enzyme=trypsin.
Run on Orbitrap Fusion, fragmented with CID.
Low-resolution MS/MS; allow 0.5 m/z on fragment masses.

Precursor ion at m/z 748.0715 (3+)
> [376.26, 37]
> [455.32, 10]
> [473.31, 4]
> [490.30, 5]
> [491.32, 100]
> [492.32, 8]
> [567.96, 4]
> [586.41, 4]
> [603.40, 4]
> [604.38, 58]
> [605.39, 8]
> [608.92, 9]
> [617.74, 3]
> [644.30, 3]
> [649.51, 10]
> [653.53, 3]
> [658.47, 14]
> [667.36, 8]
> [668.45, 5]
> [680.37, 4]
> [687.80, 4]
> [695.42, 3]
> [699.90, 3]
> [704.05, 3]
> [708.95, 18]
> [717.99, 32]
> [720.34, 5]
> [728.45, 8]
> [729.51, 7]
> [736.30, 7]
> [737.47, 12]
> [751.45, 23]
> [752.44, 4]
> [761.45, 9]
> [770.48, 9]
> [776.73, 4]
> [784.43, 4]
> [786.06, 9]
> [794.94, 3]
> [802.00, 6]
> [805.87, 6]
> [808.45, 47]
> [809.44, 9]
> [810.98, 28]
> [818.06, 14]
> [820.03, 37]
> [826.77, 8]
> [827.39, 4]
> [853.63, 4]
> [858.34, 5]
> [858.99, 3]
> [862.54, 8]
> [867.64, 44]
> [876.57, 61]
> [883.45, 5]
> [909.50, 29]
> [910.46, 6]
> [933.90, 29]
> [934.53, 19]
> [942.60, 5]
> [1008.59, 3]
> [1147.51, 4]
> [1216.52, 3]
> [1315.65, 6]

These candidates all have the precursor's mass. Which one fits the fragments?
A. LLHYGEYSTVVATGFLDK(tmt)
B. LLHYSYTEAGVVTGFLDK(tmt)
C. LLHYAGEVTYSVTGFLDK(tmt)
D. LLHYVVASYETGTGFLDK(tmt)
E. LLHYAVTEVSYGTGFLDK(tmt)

C

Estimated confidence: secure
Annotation: 376.26 [y1]; 491.32 [y2]; 604.38 [y3]; 751.45 [y4]; 808.45 [y5]; 909.50 [y6]; 455.32 [y6++]; 680.37 [y10++]; 784.43 [b7]; 883.45 [b8]; 1147.51 [b10]; 617.74 [b11++]; 667.36 [b12++]; 717.99 [b13++]; 820.03 [b15++]; 876.57 [b16++]; 933.90 [b17++]; 473.31 [y2-H2O]; 586.41 [y3-H2O]; 608.92 [b11-H2O++]; 1315.65 [b12-H2O]; 658.47 [b12-H2O++]; 708.95 [b13-H2O++]; 737.47 [b14-H2O++]; 810.98 [b15-H2O++]; 867.64 [b16-H2O++]; 492.32 [y2 isotope]; 605.39 [y3 isotope]; 752.44 [y4 isotope]; 809.44 [y5 isotope]; 910.46 [y6 isotope]